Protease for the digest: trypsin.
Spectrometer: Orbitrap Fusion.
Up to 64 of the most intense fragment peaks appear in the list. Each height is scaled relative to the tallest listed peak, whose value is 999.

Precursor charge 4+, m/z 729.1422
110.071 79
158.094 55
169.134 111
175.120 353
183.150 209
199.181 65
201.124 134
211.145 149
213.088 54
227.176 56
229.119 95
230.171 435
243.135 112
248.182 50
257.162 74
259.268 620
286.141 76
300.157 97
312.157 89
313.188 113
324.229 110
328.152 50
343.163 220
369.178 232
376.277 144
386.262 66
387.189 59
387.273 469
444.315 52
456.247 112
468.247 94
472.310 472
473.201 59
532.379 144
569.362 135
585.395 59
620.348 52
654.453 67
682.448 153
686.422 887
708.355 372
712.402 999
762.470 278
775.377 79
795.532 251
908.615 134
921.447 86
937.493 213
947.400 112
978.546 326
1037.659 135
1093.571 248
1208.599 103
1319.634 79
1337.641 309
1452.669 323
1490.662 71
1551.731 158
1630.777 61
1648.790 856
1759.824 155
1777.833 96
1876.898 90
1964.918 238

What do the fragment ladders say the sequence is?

The uncharged mass of the precursor at m/z 729.1422 (4+) is 2912.540 Da.

y series, read from the C-terminus, beginning at water plus a proton (19.018):
y1 175.120: +156.102 = R
y2 532.379: +357.259 = K(+229.16)
y4 762.470: +230.091 = a gap consistent with E + T, or M + V
y6 978.546: +216.076 = a gap consistent with D + T, or E + S
y7 1093.571: +115.025 = D
y8 1208.599: +115.028 = D
y9 1337.641: +129.042 = E
y10 1452.669: +115.028 = D
y11 1551.731: +99.062 = V
y12 1648.790: +97.059 = P
y13 1777.833: +129.043 = E
y14 1876.898: +99.065 = V
From the last y ion to the whole peptide (MH+): 1036.65 = residues left unassigned

b ladder from the N-terminus, baseline proton = 1.007:
b2 472.310: +471.303 = a gap consistent with K(+229.16) + N
b3 569.362: +97.052 = P
b4 682.448: +113.086 = L/I
b5 795.532: +113.084 = L/I
b6 908.615: +113.083 = L/I
b7 1037.659: +129.044 = E

What the steps support is <471.303>PLLLEVEPVDEDD<216.076><230.091>K[+229.1629]R; they leave the rest open. Any L could be I.

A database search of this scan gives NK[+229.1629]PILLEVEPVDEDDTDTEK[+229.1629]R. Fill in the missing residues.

471.303: NK[+229.1629], 471.301 by calculation
216.076: TD, 216.075 by calculation
230.091: TE, 230.090 by calculation
The peptide's calculated mass is 2912.538 Da.

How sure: 99%
Fragment annotation: 158.094 -> y1-NH3, 175.120 -> y1, 230.171 -> whole tag, 312.157 -> internal-PVD, 324.229 -> internal-PIL, 444.315 -> a2, 472.310 -> b2, 532.379 -> y2, 569.362 -> b3, 654.453 -> a4, 682.448 -> b4, 762.470 -> y4, 795.532 -> b5, 908.615 -> b6, 978.546 -> y6, 1037.659 -> b7, 1093.571 -> y7, 1208.599 -> y8, 1319.634 -> y9-H2O, 1337.641 -> y9, 1452.669 -> y10, 1551.731 -> y11, 1630.777 -> y12-H2O, 1648.790 -> y12, 1759.824 -> y13-H2O, 1777.833 -> y13, 1876.898 -> y14